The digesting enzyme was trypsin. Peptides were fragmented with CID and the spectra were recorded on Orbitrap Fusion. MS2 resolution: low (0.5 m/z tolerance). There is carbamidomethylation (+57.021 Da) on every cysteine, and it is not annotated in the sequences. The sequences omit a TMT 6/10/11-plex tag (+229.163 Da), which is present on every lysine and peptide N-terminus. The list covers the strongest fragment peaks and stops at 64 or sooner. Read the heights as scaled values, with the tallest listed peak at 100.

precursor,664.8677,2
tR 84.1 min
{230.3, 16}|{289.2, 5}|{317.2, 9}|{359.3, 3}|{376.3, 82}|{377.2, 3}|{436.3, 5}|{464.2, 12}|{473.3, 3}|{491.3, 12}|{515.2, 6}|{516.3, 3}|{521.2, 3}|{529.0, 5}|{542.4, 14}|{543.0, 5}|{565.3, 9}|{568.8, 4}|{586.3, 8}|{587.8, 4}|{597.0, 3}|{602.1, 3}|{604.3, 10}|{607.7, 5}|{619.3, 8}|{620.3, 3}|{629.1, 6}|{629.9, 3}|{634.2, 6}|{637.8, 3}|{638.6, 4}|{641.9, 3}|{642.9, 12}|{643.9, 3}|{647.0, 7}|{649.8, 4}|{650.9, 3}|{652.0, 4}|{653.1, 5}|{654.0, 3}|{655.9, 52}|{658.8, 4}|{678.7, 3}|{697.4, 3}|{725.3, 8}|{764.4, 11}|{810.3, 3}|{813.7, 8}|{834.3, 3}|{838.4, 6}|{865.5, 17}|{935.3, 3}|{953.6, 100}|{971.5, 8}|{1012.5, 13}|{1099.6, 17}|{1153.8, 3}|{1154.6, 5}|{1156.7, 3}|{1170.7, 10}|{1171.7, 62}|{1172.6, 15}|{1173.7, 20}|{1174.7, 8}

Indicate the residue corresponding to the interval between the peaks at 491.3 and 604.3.
Taking the difference yields 113.0, in agreement with leucine or isoleucine (L/I), residue mass 113.1.

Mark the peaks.
y1	376.3
y2	491.3
y3	604.3
y4	764.4
y5	865.5
y6	1012.5
b1	317.2
b2	464.2
b3	565.3
b4	725.3
b5	838.4
b6	953.6
y1-NH3	359.3
y2-H2O	473.3
y3-H2O	586.3
a1	289.2
a2	436.3
p-H2O^2	655.9
y1+i	377.2

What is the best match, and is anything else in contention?
SFTCLDK (near certain, 99%)